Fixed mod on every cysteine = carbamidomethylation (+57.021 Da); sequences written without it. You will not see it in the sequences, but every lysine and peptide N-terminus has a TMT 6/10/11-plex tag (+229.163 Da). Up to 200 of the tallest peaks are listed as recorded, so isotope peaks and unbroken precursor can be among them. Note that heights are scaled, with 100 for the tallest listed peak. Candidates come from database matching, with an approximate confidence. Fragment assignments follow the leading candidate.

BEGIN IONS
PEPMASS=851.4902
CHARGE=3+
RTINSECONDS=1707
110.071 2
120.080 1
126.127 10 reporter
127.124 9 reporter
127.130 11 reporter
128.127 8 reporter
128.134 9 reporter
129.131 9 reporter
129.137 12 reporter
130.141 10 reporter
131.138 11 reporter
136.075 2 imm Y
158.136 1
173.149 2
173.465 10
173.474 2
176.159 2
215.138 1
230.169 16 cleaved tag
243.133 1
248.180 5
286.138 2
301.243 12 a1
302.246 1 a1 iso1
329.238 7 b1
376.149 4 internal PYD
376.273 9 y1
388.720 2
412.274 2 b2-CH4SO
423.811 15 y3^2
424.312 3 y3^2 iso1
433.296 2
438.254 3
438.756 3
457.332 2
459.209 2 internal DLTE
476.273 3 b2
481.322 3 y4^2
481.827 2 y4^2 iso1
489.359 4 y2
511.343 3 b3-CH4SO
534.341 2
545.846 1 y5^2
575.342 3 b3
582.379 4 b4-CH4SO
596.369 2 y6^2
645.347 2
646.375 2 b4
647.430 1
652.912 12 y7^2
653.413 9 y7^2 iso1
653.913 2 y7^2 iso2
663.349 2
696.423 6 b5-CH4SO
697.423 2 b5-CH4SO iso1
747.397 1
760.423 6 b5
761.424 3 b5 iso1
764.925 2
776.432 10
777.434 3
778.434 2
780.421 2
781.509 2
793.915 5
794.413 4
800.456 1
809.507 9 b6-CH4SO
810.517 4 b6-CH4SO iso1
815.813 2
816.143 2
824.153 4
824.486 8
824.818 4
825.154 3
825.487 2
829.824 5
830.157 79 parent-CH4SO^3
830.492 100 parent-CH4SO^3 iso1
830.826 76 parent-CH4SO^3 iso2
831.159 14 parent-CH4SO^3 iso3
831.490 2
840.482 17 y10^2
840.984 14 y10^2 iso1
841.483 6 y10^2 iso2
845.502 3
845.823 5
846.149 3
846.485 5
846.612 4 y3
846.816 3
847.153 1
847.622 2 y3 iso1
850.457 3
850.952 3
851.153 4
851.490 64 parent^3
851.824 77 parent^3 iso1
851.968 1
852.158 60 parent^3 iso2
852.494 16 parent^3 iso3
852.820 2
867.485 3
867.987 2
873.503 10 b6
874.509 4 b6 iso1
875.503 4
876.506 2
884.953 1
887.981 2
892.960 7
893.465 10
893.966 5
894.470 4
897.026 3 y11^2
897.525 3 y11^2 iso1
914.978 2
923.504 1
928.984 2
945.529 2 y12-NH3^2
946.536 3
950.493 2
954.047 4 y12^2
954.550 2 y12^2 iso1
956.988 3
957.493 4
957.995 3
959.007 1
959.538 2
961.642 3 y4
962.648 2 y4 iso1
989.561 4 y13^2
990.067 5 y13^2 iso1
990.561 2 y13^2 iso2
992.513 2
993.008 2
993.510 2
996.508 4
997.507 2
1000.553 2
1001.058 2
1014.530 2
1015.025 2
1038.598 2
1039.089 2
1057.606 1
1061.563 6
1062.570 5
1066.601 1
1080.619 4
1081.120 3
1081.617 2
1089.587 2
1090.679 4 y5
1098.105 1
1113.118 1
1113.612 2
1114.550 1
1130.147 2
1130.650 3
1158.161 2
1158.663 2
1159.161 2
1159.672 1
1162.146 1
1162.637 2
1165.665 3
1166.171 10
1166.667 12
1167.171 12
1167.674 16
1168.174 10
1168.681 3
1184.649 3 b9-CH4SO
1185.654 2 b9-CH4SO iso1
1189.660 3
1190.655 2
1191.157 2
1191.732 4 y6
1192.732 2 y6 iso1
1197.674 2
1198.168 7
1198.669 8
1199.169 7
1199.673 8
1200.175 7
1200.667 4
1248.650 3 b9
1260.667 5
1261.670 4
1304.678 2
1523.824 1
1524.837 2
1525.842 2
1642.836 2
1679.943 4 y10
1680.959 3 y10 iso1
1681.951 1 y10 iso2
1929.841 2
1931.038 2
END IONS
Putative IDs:
1. VM[Oxidation]VANLPYDLTEDKLK, 0.99
Modified residues: oxidation on M2
Precursor error: -2.0 ppm
Explained intensity: 67%
Cleavages seen: 13 of 15
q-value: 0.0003
Protein: RRM domain-containing protein (CTHT_0034440, G0S6C7)
Organism: Chaetomium thermophilum
Stretches of unproven order: P7-D9

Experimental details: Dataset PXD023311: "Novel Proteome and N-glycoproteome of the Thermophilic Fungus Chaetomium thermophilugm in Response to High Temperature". Sample species: Thermochaetoides thermophila. Sample conditions: strain: CGMCC 3.17990; material: mycelium; medium: CCM medium; time: 3 days growth; temperature: 30, 50 and 55 °C mixed in one TMT set; fraction: 7. The proteins underwent trypsin digestion. The instrument in this experiment was Q Exactive Plus; ions were fragmented by HCD.